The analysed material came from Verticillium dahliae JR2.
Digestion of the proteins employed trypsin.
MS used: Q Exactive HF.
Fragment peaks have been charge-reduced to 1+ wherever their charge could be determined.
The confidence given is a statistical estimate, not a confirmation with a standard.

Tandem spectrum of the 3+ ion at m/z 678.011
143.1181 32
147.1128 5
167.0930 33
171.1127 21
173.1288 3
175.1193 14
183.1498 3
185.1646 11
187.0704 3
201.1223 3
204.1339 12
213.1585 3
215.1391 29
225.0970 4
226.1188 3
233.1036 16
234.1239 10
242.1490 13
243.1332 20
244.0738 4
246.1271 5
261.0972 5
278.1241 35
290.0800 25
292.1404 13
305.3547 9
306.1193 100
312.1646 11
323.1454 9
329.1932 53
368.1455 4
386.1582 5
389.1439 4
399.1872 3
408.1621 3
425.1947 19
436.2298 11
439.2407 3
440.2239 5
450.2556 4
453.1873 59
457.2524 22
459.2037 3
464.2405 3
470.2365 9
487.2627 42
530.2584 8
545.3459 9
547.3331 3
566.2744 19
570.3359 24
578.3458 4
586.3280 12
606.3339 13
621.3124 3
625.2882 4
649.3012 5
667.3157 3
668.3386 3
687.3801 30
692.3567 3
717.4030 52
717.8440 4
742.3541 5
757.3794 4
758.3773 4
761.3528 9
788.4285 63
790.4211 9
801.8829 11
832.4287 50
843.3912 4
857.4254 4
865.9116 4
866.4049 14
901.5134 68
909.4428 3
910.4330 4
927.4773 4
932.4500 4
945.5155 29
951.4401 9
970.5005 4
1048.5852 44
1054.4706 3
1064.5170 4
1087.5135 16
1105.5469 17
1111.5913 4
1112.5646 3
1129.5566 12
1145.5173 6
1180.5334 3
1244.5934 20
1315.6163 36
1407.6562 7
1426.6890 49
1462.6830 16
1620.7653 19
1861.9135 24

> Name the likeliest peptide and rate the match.
AVIQH(cam)PSHC(cam)LDFLQPGR [85%]

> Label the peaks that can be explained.
143.1181: a2
171.1127: b2
175.1193: y1
312.1646: y3-17
329.1932: y3
436.2298: int. IQH(cam)
439.2407: y4-18
440.2239: y4-17
457.2524: y4
464.2405: b8^2+
570.3359: y5
606.3339: b5
621.3124: y15^3+
649.3012: b11-18^2+
717.4030: y6
790.4211: b7
801.8829: y13-18^2+
832.4287: y7
865.9116: y14-18^2+
866.4049: y14-17^2+
927.4773: b8
945.5155: y8
1087.5135: b9
1105.5469: y9
1315.6163: b11
1426.6890: y12
1462.6830: b12
1620.7653: y13
1861.9135: y15